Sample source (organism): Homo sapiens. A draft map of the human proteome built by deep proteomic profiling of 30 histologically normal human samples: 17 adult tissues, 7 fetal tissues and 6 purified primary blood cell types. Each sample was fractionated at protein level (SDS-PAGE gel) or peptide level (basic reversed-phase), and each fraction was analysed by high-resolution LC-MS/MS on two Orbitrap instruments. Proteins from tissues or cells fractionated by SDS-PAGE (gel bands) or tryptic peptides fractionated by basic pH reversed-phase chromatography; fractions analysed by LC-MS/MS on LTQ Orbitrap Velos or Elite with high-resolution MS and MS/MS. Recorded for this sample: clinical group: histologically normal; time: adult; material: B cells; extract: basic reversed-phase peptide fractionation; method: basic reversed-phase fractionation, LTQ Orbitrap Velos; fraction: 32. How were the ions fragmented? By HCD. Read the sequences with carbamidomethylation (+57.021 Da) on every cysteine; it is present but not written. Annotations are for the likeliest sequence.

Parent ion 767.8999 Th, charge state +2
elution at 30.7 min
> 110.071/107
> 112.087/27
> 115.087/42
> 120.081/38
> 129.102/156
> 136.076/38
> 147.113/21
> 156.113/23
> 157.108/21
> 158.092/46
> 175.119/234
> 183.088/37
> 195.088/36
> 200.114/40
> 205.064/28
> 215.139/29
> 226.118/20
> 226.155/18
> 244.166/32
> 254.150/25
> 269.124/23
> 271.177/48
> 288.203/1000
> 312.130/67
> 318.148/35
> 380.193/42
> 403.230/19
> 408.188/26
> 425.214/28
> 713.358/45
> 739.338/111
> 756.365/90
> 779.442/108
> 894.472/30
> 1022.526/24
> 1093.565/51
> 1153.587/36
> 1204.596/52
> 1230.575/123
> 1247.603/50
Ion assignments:
ion	m/z
y2	288.203
y1	175.119
b10-NH3	1230.575
b6-NH3	739.338
y6	779.442
b6	756.365
b2-NH3	312.130
y9	1093.565
b10	1247.603
y2-NH3	271.177
y1-NH3	158.092
b1	200.114
imm(F)	120.081
y7	894.472
b3-NH3	425.214
imm(R-NH3)	112.087
y8	1022.526
y1-H2O	157.108
y3	403.230
Leading candidate: [Carbamyl]-REIAQDFKTDLR (very strong)
Modified residues: carbamylation on the N-terminus; Molecular formula: C65H107N21O22; Calculated mass: 1533.7900 Da; Precursor mass error: -3.1 ppm; Intensity explained: 71%; Cleavages seen: 8 of 11; Observed mass: 1533.785 Da